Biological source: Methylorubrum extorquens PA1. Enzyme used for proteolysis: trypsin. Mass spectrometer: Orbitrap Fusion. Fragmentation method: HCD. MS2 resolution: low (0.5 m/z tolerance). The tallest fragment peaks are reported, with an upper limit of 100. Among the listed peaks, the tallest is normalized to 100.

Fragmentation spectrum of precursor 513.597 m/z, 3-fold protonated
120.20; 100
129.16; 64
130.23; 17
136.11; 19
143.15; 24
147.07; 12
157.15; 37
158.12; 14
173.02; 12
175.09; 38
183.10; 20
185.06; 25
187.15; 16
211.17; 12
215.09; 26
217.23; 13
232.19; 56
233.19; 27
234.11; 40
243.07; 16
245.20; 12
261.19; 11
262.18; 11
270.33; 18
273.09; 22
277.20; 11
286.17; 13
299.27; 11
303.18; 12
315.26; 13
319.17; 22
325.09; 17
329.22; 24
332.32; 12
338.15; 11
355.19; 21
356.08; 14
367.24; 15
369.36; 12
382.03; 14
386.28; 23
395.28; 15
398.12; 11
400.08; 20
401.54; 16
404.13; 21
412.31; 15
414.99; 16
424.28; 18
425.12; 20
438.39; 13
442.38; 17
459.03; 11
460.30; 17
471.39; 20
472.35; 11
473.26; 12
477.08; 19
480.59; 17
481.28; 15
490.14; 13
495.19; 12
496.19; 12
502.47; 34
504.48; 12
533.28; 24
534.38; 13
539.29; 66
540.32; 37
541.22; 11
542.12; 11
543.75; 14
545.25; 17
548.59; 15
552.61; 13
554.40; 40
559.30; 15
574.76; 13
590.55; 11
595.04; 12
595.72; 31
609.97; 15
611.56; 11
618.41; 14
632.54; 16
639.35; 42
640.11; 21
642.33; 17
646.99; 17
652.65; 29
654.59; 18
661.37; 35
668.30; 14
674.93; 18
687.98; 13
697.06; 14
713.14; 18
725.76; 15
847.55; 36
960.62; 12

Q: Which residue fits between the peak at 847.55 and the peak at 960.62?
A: The gap is 113.07, which matches leucine or isoleucine (L/I), residue mass 113.08.

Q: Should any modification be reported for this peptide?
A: No, none to report.

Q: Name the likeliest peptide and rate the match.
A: NFGLFLWKEGDGR
Estimated confidence: 0.99
Other candidates: none found

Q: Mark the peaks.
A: 120.20 (immonium F), 157.15 (y1-H2O), 175.09 (y1), 232.19 (y2), 234.11 (a2), 262.18 (b2), 319.17 (b3), 329.22 (y3-H2O), 404.13 (y4), 424.28 (y7++), 533.28 (y5), 554.40 (y9++), 639.35 (y11++), 654.59 (b11++), 661.37 (y6), 713.14 (y12++), 847.55 (y7), 960.62 (y8)

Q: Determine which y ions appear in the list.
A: y1, y2, y4, y5, y6, y7, y8, y9, y11 and y12.